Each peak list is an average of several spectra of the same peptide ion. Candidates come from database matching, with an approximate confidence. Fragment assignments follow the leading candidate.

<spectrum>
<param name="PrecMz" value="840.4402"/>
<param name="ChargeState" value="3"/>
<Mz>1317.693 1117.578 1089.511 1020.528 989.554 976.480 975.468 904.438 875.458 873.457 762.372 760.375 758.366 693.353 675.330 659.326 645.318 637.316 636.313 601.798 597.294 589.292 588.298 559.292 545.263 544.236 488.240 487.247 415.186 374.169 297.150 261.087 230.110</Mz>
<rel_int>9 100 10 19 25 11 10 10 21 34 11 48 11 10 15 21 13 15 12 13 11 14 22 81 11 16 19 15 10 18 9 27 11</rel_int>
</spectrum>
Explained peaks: {"y5": 487.247, "y6 +T": 588.298, "y7 +A": 659.326, "y8 +T": 760.375, "y9 +I": 873.457, "y10 +F": 1020.528, "y11 +P": 1117.578, "y11(2+)": 559.292, "y13 +SL": 1317.693, "b2 +ME": 261.087, "b3 +L": 374.169, "b6 +STL": 675.330, "b8 +TQ": 904.438, "b9 +A": 975.468, "b10 +N": 1089.511, "b5-18": 544.236, "b7-18": 758.366, "int(TQ)": 230.110, "int(TQAN)": 415.186, "y6 13C": 589.292, "b9 13C": 976.480}
Putative peptide: MELSTLTQANISLPFITATADGPK (confidence 99%)
Modified residues: none
Chemical formula: C111H183N27O37S
Cleavages seen: 14 of 23
Order not shown by the fragments: M1-E2, S4-L6, T7-Q8, S12-L13, A20-K24

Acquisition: Source species: Zea mays. The fragments were produced by CID.